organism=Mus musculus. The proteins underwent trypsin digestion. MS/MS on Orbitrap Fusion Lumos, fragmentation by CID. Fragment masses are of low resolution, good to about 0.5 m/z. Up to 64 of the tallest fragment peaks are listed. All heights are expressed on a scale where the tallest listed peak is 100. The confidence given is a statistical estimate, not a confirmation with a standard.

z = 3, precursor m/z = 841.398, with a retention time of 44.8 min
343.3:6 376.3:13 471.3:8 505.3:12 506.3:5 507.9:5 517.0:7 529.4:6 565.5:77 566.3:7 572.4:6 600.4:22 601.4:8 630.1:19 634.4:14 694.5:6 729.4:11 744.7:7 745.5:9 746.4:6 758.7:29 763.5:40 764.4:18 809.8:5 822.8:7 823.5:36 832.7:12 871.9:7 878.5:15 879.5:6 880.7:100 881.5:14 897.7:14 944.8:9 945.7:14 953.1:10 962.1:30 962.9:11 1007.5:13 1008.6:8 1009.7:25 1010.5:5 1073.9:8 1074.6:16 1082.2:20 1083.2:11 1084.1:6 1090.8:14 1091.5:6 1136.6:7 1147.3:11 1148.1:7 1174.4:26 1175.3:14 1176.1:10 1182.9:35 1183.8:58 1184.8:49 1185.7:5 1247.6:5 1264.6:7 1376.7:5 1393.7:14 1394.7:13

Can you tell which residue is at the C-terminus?
K (lysine).

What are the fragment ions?
ion	m/z
y(1) +K(+229.16)	376.3
y(2) +E	505.3
y(3) +E	634.4
y(4) +E	763.5
y(5) +D	878.5
y(6) +E	1007.5
y(7) +E	1136.6
y(8) +Q	1264.6
y(9) +E	1393.7
y(12)^2 +RED	897.7
y(13)^2 +E	962.1
y(15)^2 +QE	1090.8
b(1) +(+229.16)-I	343.3
b(2) +Q	471.3
b(3) +E	600.4
b(4) +E	729.4
b(6)^2 +RE	507.9
b(7)^2 +D	565.5
b(8)^2 +E	630.1
b(10)^2 +QE	758.7
b(11)^2 +E	822.8
b(12)^2 +D	880.7
b(13)^2 +E	944.8
b(14)^2 +E	1009.7
b(15)^2 +E	1073.9
y(4)-H2O	745.5
y(8)-NH3	1247.6
y(9)-NH3	1376.7
y(13)-H2O^2	953.1
a(3)	572.4
y(2) isotope	506.3
b(3) isotope	601.4
y(4) isotope	764.4
y(5) isotope	879.5
y(6) isotope	1008.6
y(9) isotope	1394.7

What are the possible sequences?
#1 (+229.16)-IQEEREDEQEEDEEEK(+229.16), 99%

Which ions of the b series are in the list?
b1, b2, b3, b4, b6, b7, b8, b10, b11, b12, b13, b14 and b15.